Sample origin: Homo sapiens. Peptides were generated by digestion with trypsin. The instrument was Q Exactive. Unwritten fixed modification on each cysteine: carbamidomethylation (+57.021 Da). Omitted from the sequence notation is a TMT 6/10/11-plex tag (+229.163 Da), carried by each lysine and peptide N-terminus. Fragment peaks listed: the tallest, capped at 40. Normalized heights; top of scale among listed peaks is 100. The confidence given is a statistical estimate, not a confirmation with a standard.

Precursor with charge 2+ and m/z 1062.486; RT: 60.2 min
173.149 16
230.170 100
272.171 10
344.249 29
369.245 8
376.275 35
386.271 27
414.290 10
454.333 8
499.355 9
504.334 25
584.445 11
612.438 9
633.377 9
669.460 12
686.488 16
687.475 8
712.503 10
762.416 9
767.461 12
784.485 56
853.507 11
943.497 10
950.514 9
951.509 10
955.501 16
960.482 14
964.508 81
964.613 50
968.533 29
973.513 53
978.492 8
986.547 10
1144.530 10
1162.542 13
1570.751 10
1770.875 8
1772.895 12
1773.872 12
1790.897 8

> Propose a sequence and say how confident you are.
RLLGDS(ph)DS(ph)EEEQK
Probability correct: 99%
Other contenders: -

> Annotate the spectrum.
tag ion at 230.170, y1 at 376.275, b1 at 386.271, b2 at 499.355, y2 at 504.334, a3 at 584.445, b3 at 612.438, y3 at 633.377, b4 at 669.460, y4 at 762.416, b5-NH3 at 767.461, b5 at 784.485, b6-H3PO4 at 853.507, y6-H3PO4 at 960.482, b7-H3PO4 at 968.533

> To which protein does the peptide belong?
HIRA-interacting protein 3 (HIRIP3, Q9BW71), residues 284 to 296.

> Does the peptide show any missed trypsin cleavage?
1 altogether: after R1.

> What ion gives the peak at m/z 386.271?
That's b1 at m/z 386.271, in other words the first residue (R), charge 1+.

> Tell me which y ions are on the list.
y1, y2, y3 and y4.